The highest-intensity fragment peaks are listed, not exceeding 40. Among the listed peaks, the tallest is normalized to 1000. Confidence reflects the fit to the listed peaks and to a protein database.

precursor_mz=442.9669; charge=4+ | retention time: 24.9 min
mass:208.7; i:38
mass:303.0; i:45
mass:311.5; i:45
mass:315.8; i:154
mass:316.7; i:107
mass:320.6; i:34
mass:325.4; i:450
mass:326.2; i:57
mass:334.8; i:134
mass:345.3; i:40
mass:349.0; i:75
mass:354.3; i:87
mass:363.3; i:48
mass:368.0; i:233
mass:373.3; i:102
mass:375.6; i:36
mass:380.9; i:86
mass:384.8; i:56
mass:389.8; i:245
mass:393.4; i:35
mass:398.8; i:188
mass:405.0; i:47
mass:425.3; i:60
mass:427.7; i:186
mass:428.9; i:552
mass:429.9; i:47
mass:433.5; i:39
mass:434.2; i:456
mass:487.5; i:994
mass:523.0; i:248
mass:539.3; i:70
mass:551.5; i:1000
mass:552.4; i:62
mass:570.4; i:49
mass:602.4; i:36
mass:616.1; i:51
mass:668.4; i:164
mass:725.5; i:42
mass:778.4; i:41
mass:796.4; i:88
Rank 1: GDHAGTEGAVEDVDIKR (very strong, 99%)
Elemental formula: C72H117N23O29
Monoisotopic mass: 1767.8388 Da
Bonds covered: 7 of 16
Residues whose order the peaks leave open: G1-T6, V10-E11, V13-D14, I15-R17
Matched peaks: y(3)++ 208.7; y(5)++ 315.8; y(8)+++ 325.4; b(7)++ 334.8; b(8)-H2O++ 354.3; y(10)+++ 368.0; y(6)++ 373.3; b(9)-H2O++ 389.8; b(9)++ 398.8; y(8)++ 487.5; y(9)++ 523.0; b(6) 539.3; y(10)++ 551.5; b(12)++ 570.4; y(11)++ 616.1; b(7) 668.4; b(9)-H2O 778.4; b(9) 796.4

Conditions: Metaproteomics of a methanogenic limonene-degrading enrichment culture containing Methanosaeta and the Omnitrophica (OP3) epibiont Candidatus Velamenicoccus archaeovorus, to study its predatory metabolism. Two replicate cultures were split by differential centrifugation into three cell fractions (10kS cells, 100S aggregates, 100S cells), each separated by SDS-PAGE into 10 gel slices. Sample details: run type: fraction series; organism: Methanosaeta and Candidatus Velamenicoccus archaeovorus (enrichment culture); material: cells; medium: methanogenic medium with limonene as carbon source; fraction: gel slice 10. Peptides were generated by digestion with trypsin. Instrument: LTQ Orbitrap Velos (fragmentation by CID). Expect fragment mass errors of up to 0.5 m/z.